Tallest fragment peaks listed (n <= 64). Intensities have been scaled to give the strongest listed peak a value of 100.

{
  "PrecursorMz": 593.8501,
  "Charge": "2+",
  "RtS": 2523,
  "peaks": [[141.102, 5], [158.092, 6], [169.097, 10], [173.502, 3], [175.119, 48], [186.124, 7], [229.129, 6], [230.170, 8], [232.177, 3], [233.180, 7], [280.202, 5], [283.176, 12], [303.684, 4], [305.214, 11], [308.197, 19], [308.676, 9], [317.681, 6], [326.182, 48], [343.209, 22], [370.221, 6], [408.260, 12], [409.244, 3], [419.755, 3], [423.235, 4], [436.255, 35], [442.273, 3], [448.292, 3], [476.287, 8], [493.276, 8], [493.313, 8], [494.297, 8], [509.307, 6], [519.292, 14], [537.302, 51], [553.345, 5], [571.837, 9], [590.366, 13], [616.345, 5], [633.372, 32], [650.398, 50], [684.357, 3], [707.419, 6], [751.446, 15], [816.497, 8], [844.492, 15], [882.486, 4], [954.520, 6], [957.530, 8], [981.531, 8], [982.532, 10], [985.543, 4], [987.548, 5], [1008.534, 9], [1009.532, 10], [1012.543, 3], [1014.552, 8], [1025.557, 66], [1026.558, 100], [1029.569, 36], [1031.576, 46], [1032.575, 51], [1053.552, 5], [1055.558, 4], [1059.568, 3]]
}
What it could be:
1) [+304.2071]-MTPPLPAR (secure)
Modified residues: a TMTpro tag on the N-terminus | Monoisotopic mass: 1185.6865 Da | Error: -0.7 ppm | Explained intensity: 44% | Protein's organism: Rattus norvegicus | Measured neutral mass: 1185.686 Da | Order taken from the database: P4-L5, P6-A7
Annotated peaks:
m/z 158.092: y_1-NH3+
m/z 175.119: y_1+
m/z 229.129: y_2-NH3+
m/z 305.214: intact tag
m/z 308.197: internal PPL
m/z 326.182: y_3-NH3+
m/z 343.209: y_3+
m/z 408.260: a_1+
m/z 409.244: internal TPPL
m/z 436.255: b_1+
m/z 476.287: internal PPLPA
m/z 509.307: a_2+
m/z 519.292: b_2-H2O+
m/z 537.302: b_2+
m/z 553.345: y_5+
m/z 616.345: b_3-H2O+
m/z 633.372: y_6-NH3+
m/z 650.398: y_6+
m/z 751.446: y_7+
m/z 816.497: a_5+
m/z 844.492: b_5+

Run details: Origin (species): Rattus norvegicus. Sample details: material: whole brain. For digestion, trypsin was used. Instrument used: Orbitrap Fusion. Fragmentation used: HCD.